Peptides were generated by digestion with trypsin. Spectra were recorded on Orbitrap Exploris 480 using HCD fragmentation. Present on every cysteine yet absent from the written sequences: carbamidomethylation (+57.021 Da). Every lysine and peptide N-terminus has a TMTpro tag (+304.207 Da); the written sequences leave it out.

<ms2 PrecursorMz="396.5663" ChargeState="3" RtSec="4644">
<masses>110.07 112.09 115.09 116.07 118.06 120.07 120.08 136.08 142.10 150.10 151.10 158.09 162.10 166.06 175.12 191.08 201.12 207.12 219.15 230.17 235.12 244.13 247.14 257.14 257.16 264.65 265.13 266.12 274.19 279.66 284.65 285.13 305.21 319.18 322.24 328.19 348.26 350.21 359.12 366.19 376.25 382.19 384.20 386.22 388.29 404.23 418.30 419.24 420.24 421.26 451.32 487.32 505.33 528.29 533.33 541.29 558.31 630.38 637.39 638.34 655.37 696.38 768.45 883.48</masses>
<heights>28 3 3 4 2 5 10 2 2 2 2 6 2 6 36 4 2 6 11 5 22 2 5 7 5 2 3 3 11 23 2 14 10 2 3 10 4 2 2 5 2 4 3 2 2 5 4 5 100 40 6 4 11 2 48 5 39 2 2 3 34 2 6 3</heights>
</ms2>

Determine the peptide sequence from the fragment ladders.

The precursor sits at m/z 396.5663 with charge 3+, so the neutral mass is 1186.677 Da.

y ions, from the C-terminus, starting at water plus a proton (19.018):
y1 175.12: +156.10 = R
y2 274.19: +99.07 = V
y3 421.26: +147.07 = F
y4 558.31: +137.05 = H
y5 655.37: +97.06 = P
y6 768.45: +113.08 = L/I
Last y ion to whole peptide (MH+): 419.23 = D with the terminal +304.21

b series read N-terminus first; origin at a proton (1.007):
b1 420.24: +419.23 = D with the terminal +304.21
b2 533.33: +113.09 = L/I
b3 630.38: +97.05 = P

The peptide that matches is DLPHFVR, with a calculated mass of 1186.678 Da. The masses do not tell L from I, so that choice is not read from the ladders.

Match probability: 99%
Identified fragments: y1 = 175.12 | y2 = 274.19 | y3 = 421.26 | y4 = 558.31 | y4^2 = 279.66 | y5 = 655.37 | y5^2 = 328.19 | y6 = 768.45 | b1 = 420.24 | b2 = 533.33 | b3 = 630.38 | y1-NH3 = 158.09 | y2-NH3 = 257.16 | y3-NH3 = 404.23 | y4-NH3 = 541.29 | y5-NH3 = 638.34 | a2 = 505.33 | internal-PH-CO = 207.12 | internal-FV-CO = 219.15 | internal-PH = 235.12 | internal-FV = 247.14 | internal-HF-CO = 257.14 | internal-HF = 285.13 | internal-PHF = 382.19 | internal-HFV = 384.20 | imm. H = 110.07 | imm. R-NH3 = 112.09 | imm. F = 120.08 | cleaved tag = 305.21